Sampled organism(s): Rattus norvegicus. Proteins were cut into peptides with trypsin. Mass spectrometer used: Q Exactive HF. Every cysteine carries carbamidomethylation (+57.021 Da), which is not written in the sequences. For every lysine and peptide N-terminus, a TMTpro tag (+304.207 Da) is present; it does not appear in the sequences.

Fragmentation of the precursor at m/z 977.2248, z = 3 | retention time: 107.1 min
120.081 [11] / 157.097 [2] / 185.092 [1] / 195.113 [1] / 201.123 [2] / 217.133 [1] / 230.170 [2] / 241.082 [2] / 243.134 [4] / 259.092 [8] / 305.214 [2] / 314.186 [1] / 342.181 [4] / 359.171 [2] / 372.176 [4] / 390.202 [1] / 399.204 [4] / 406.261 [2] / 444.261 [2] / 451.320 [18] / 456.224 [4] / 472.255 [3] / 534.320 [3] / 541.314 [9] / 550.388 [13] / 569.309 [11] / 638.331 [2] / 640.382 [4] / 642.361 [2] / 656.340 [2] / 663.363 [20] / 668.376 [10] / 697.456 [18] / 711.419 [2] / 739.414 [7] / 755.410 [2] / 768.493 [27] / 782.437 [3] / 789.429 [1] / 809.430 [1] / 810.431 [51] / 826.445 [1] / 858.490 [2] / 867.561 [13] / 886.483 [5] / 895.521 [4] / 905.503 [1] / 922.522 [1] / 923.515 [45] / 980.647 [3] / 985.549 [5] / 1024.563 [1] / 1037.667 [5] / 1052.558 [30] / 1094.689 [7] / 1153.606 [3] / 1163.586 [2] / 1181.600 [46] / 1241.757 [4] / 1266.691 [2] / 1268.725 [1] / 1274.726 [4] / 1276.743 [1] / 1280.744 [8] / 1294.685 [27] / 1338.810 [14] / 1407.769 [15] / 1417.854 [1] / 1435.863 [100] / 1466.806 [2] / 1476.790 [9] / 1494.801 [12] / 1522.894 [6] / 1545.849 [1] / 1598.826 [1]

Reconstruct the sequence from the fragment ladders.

Neutral precursor mass: 2928.653 Da, from m/z 977.2248 at charge 3+.

y ladder (C-terminus first), start = water + proton (19.018):
y1 451.320: +432.302 = K(+304.21)
y2 550.388: +99.068 = V
y3 697.456: +147.068 = F
y4 768.493: +71.037 = A
y5 867.561: +99.068 = V
y6 980.647: +113.086 = L/I
y7 1037.667: +57.020 = G
y8 1094.689: +57.022 = G
y9 1241.757: +147.068 = F
y10 1338.810: +97.053 = P
y11 1435.863: +97.053 = P
y12 1522.894: +87.031 = S
Final y -> MH+: 1406.77 = residues not identified by this step

Here is the b series, read from the N-terminus and starting from a proton (1.007):
b1 406.261: +405.254 = T with the terminal +304.21
b2 534.320: +128.059 = Q
b3 663.363: +129.043 = E
b4 810.431: +147.068 = F
b5 923.515: +113.084 = L/I
b6 1052.558: +129.043 = E
b7 1181.600: +129.042 = E
b8 1294.685: +113.085 = L/I
b9 1407.769: +113.084 = L/I
b10 1494.801: +87.032 = S

Assigned peptide TQEFIEELLSPPFGGLVAFVK, theoretical mass 2928.650 Da. The mass differences alone cannot distinguish L from I.

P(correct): 0.99
Identified fragments: {"Imm-F": 120.081, "internal SP-CO": 157.097, "internal SP": 185.092, "internal PP": 195.113, "internal LS": 201.123, "internal EE-H2O": 241.082, "internal IE": 243.134, "internal EE": 259.092, "cleaved tag": 305.214, "internal PPF": 342.181, "internal PFGG": 359.171, "internal IEE": 372.176, "internal EFI": 390.202, "internal PPFG": 399.204, "b1": 406.261, "y1": 451.320, "internal PPFGG": 456.224, "internal PFGGL": 472.255, "b2": 534.320, "y2": 550.388, "internal PPFGGL": 569.309, "b3": 663.363, "y3": 697.456, "y4": 768.493, "a4": 782.437, "b4": 810.431, "y5": 867.561, "a5": 895.521, "b5-H2O": 905.503, "b5": 923.515, "y6": 980.647, "a6": 1024.563, "y7": 1037.667, "b6": 1052.558, "y8": 1094.689, "a7": 1153.606, "b7-H2O": 1163.586, "b7": 1181.600, "y9": 1241.757, "a8": 1266.691, "b8": 1294.685, "y10": 1338.810, "b9": 1407.769, "y11": 1435.863, "a10": 1466.806, "b10-H2O": 1476.790, "b10": 1494.801, "y12": 1522.894}